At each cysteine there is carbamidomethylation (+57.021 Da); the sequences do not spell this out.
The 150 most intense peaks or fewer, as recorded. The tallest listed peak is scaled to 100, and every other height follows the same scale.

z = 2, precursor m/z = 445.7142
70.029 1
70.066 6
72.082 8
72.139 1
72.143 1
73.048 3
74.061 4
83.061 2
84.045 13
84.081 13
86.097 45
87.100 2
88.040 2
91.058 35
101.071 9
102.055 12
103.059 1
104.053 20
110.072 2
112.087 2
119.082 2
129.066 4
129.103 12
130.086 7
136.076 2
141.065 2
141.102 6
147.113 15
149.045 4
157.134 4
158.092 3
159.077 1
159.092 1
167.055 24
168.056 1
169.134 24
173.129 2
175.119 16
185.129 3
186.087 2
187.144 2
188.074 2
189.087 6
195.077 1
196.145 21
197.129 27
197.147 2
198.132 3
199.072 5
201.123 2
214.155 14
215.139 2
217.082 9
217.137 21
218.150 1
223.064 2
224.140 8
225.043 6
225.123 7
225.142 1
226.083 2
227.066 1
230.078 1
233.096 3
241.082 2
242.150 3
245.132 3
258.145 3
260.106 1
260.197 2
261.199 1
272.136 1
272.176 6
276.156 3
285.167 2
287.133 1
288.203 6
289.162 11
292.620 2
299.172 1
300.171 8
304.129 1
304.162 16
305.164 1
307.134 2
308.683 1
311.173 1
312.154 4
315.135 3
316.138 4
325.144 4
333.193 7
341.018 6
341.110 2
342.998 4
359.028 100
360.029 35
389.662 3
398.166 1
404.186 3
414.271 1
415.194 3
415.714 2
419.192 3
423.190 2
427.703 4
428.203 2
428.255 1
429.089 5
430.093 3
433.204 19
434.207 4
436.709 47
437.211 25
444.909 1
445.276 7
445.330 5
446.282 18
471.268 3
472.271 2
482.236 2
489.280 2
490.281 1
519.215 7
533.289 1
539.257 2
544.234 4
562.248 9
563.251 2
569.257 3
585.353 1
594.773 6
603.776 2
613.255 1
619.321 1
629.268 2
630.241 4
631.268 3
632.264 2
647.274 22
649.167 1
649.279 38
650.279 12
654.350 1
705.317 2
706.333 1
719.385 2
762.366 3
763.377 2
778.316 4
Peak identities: y1+ +R at 175.119 | y2+ +E at 304.162 | y3+ +E at 433.204 | y4+ +E at 562.248 | y5+ +S at 649.279 | y5++ at 325.144 | y6+ +L at 762.366 | b2+ +QL at 242.150 | y1-NH3+ at 158.092 | y2-NH3+ at 287.133 | y3-H2O+ at 415.194 | y4-H2O+ at 544.234 | y5-H2O+ at 631.268 | y5-H2O++ at 316.138 | b2-H2O+ at 224.140 | b2-NH3+ at 225.123 | b3-H2O+ at 311.173 | b3-NH3+ at 312.154 | b5-H2O+ at 569.257 | a1+ at 101.071 | a2+ at 214.155 | parent-H2O++ at 436.709 | imm E-H2O at 84.045 | imm L/I at 86.097 | imm E at 102.055 | imm R-NH3 at 112.087 | imm L/I M+1 at 87.100 | imm E M+1 at 103.059 | b2-H2O+ M+1 at 225.142 | y2+ M+1 at 305.164 | y3+ M+1 at 434.207 | parent-H2O++ M+1 at 437.211 | y4+ M+1 at 563.251 | y5+ M+1 at 650.279
Matches:
1. QLSEEER	high
Modified residues: none
Calculated mass: 889.4141 Da
Precursor mass error: -0.3 ppm
Intensity explained: 33%
Order not fixed by the main ion series: none

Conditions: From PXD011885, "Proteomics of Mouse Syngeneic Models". The biological material was derived from Mus musculus. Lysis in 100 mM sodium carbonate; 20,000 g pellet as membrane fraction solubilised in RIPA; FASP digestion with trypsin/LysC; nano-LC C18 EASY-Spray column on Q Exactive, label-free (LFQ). Recorded for this sample: strain: EMT6; tumor type: breast cancer; extract: membrane-enriched fraction. Enzymatic digestion was performed using trypsin. Instrument: Q Exactive (fragmentation by HCD).